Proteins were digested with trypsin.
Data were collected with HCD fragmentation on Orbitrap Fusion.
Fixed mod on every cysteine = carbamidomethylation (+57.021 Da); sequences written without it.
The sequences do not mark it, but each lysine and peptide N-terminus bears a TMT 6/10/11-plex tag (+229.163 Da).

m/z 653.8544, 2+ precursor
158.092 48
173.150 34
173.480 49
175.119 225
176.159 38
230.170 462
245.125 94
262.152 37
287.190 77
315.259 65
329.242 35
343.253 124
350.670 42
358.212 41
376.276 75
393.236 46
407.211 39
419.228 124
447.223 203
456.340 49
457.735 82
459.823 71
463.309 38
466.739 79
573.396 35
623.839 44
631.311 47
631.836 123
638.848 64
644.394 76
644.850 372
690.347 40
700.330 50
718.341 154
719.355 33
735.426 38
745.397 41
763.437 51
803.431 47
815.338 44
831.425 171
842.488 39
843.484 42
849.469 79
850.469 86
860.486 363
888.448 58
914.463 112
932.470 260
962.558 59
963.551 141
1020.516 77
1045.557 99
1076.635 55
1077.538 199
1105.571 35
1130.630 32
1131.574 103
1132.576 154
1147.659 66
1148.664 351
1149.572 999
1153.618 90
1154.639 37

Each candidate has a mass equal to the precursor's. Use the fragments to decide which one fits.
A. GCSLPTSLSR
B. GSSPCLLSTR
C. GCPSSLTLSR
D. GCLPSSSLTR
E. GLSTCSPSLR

C, which is GCPSSLTLSR. Match counts for b and y ions: 9 for A, 6 for B, 13 for C, 7 for D and 6 for E.

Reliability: 99%
Matched peaks: [(158.092, "y1-NH3+"), (175.119, "y1+"), (230.170, "intact tag"), (245.125, "y2-NH3+"), (262.152, "y2+"), (287.190, "b1+"), (358.212, "y3-NH3+"), (419.228, "a2+"), (447.223, "b2+"), (631.311, "b4+"), (644.850, "precursor-H2O++"), (690.347, "a5+"), (700.330, "b5-H2O+"), (718.341, "b5+"), (763.437, "y7+"), (803.431, "a6+"), (831.425, "b6+"), (860.486, "y8+"), (914.463, "b7-H2O+"), (932.470, "b7+"), (1020.516, "y9+"), (1045.557, "b8+"), (1132.576, "b9+")]